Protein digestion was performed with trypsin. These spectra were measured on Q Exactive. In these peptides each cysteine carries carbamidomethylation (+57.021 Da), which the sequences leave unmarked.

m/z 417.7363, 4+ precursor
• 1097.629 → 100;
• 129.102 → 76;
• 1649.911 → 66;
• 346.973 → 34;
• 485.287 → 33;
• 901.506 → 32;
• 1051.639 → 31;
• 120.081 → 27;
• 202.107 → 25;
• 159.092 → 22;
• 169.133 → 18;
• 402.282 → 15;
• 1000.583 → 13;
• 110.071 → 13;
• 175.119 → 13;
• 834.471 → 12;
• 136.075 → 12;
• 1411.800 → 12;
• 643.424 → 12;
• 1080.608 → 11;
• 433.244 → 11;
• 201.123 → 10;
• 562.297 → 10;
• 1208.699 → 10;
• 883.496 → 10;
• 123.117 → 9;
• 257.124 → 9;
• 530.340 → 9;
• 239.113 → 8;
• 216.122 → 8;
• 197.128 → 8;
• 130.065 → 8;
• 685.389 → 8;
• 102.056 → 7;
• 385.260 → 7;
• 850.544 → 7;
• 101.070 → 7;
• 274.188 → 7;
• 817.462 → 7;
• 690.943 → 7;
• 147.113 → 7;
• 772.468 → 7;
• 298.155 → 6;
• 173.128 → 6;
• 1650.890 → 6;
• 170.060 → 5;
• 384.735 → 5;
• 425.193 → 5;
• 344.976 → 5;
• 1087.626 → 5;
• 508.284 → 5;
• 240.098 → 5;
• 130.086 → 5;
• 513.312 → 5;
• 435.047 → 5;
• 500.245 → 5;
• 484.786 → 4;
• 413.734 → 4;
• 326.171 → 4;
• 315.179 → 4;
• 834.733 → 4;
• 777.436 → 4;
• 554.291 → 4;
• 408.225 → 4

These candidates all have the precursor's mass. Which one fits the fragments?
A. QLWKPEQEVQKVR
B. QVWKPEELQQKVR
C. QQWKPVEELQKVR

C; QQWKPVEELQKVR. Series b and y, matched ions: 5 for A, 4 for B and 11 for C.

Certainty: 99%
Ions assigned: 175.119 = y1, 274.188 = y2, 402.282 = y3, 530.340 = y4, 643.424 = y5, 772.468 = y6, 901.506 = y7, 1000.583 = y8, 1097.629 = y9, 1411.800 = y11, 257.124 = b2, 385.260 = y3-NH3, 513.312 = y4-NH3, 883.496 = y7-H2O, 1080.608 = y9-NH3, 1208.699 = y10-NH3, 239.113 = b2-H2O, 240.098 = b2-NH3, 425.193 = b3-H2O, 101.070 = a1, 326.171 = int(PVE), 102.056 = imm(E), 159.092 = imm(W)